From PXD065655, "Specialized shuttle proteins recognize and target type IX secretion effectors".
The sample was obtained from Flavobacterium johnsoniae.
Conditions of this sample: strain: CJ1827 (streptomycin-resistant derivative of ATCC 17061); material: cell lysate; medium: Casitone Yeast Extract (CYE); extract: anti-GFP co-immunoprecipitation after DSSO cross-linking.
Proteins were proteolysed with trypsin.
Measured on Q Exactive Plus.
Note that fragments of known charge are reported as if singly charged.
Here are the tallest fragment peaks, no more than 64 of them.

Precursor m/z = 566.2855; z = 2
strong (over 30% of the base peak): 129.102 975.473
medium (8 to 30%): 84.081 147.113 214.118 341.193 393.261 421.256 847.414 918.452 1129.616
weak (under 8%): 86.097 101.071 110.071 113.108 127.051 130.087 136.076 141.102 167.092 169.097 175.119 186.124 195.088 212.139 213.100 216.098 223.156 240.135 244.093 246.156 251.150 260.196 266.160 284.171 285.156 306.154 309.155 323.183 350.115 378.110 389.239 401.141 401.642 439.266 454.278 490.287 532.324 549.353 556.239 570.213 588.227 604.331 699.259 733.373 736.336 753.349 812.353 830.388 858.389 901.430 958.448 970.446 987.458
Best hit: [+57.0215]-VGANENTEIK [likely, 80%]
Fragment ions: 84.081 [imm. K-NH3], 86.097 [imm. L/I], 129.102 [a1], 130.087 [y1-NH3], 147.113 [y1], 186.124 [a2], 214.118 [b2], 216.098 [int NT], 244.093 [int NE], 260.196 [y2], 285.156 [b3], 389.239 [y3], 490.287 [y4], 604.331 [y5], 733.373 [y6], 830.388 [y7-NH3], 847.414 [y7], 901.430 [y8-NH3], 918.452 [y8], 958.448 [y9-NH3], 975.473 [y9]